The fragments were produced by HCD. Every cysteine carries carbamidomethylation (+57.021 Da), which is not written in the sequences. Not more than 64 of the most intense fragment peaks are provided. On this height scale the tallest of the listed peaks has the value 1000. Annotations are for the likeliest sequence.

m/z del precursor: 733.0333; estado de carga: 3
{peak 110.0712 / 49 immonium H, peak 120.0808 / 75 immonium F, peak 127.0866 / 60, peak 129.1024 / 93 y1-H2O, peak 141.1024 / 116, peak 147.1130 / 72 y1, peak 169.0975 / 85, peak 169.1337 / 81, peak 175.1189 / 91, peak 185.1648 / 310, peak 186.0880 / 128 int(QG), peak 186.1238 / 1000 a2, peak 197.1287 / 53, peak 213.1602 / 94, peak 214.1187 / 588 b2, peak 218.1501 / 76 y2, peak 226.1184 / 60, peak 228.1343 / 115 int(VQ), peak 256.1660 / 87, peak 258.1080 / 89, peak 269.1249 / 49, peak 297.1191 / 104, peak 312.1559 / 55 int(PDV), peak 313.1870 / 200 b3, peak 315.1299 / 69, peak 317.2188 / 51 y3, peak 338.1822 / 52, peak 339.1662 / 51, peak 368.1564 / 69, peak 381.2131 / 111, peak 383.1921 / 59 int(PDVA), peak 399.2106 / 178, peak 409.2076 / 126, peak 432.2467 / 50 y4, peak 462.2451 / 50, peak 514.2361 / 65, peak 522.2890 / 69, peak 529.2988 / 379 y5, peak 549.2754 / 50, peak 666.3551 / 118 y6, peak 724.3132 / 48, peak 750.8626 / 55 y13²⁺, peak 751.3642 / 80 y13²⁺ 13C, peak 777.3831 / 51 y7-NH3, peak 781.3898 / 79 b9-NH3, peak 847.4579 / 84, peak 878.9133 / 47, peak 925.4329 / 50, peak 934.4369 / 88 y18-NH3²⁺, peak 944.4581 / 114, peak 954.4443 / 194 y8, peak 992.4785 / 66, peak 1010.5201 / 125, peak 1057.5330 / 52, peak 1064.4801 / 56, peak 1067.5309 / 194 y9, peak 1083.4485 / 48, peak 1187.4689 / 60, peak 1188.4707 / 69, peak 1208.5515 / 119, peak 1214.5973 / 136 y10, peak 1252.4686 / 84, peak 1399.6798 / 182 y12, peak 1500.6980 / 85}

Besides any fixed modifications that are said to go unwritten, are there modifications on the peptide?
The answer is no.

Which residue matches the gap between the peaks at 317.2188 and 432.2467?
The interval measures 115.0279 and matches aspartate (D), residue mass 115.0269.

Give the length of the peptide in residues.
21 amino acid residues.

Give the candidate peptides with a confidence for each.
NVVQGGAATGQFLCQHPDVAK
ID confidence: 99%